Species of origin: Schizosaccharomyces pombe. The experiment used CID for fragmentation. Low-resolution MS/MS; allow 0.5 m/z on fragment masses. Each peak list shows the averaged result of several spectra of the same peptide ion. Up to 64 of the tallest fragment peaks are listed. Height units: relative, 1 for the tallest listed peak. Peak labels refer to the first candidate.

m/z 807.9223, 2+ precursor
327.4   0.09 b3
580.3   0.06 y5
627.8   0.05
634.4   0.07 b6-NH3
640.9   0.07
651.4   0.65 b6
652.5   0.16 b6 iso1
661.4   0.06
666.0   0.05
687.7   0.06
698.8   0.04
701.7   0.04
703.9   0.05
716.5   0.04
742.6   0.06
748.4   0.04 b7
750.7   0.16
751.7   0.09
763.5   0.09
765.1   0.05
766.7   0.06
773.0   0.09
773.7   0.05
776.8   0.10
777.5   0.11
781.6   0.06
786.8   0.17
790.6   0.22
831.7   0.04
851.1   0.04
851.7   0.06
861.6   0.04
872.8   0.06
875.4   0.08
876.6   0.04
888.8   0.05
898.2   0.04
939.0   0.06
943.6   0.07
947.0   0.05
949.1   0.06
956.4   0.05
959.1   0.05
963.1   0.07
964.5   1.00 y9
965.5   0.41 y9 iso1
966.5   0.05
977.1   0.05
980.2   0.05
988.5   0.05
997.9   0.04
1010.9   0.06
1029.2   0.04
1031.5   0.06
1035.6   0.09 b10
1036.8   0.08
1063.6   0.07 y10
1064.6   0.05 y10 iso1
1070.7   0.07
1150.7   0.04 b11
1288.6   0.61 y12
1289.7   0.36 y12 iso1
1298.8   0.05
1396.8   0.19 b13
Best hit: NIVPQVPSSLDFVEA
Probability: 99%
Theoretical neutral mass: 1613.8301 Da; From protein: Cysteine synthase 2 (cys12, P87131); Order taken from the database: N1-V3, P4-Q5, S8-L10, F12-V13, E14-A15